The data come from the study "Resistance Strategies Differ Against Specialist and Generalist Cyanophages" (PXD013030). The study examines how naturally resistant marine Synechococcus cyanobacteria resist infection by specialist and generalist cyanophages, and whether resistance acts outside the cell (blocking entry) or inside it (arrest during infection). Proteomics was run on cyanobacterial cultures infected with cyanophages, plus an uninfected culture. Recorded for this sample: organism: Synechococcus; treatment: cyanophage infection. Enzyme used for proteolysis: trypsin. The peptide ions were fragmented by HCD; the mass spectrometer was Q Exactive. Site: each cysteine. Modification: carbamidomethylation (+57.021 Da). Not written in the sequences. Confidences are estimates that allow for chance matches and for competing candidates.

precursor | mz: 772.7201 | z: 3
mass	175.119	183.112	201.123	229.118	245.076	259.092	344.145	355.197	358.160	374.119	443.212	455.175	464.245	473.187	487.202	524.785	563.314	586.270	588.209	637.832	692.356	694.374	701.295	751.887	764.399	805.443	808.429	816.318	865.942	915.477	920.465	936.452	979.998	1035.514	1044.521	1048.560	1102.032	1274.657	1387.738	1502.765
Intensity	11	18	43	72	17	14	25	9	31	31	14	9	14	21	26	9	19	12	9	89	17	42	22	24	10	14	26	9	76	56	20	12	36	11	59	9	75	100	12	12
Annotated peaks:
175.119,y1
201.123,a2
229.118,b2
245.076,DE internal
259.092,EE internal
344.145,EVD internal
355.197,PEK internal
358.160,b3
374.119,DEE internal
443.212,VDID internal
464.245,y4
473.187,DEEV internal
487.202,b4
524.785,y9++
563.314,y5
586.270,b5
637.832,y11++
692.356,y6
694.374,y12++
701.295,b6
751.887,y13++
805.443,y7
808.429,y14++
865.942,y15++
915.477,y16++
920.465,y8
979.998,y17++
1035.514,y18-H2O++
1044.521,y18++
1048.560,y9
1102.032,y19++
1274.657,y11
1387.738,y12
1502.765,y13
Best hit: IDEEVDIDIPEKDLEVTTSR
Confidence: 0.99
Mods: none | Explained intensity: 94% | Bonds covered: 16 of 19 | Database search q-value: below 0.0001 | Measured neutral mass: 2315.138 Da | Residues the ladder does not order: P10-E11, T17-S19